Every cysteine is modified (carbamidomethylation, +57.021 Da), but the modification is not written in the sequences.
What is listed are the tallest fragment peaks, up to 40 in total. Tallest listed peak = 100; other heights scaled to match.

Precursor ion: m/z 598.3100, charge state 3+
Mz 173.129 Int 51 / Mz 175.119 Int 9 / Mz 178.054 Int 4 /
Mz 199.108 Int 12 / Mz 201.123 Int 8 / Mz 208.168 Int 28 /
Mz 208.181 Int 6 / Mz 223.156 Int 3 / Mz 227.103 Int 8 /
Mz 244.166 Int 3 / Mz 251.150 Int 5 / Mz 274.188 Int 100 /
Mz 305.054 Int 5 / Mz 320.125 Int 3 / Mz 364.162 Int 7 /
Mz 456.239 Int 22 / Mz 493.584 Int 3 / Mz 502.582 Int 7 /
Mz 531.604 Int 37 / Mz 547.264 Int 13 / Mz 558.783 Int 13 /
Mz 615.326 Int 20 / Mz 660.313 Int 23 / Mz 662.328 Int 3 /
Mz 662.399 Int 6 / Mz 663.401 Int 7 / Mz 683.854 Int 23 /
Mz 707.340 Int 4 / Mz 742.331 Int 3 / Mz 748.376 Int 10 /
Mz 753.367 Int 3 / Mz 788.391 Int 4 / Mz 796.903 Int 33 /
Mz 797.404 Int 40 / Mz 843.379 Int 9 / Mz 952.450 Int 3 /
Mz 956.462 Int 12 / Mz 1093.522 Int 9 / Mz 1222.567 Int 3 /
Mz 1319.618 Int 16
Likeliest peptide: SIPEHLTNCVRPDVR, 99%
Modifications: only the fixed ones
Elemental formula: C75H125N25O24S
Calculated monoisotopic mass: 1791.9050 Da
Precursor mass error: +1.8 ppm
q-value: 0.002
Taxon: Mus musculus
Observed mass: 1791.908 Da
Cleavage: one end was not made by the enzyme
Residues whose order the peaks leave open: S1-I2, T7-D13
Annotated peaks: 173.129 (a(2)), 175.119 (y(1)), 199.108 (internal PE-CO), 201.123 (b(2)), 223.156 (internal HL-CO), 227.103 (internal PE), 251.150 (internal HL), 274.188 (y(2)), 364.162 (internal PEH), 531.604 (y(13)+++), 558.783 (y(9)++), 615.326 (y(10)++), 683.854 (y(11)++), 748.376 (y(12)++), 788.391 (y(13)-NH3++), 796.903 (y(13)++), 797.404 (y(13)++ isotope)

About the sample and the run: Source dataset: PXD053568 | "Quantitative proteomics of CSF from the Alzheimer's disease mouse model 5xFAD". Source species: Mus musculus. The sample: material: cerebrospinal fluid. The enzyme used for digestion was trypsin. MS2 spectra: HCD, acquired on Q Exactive HF.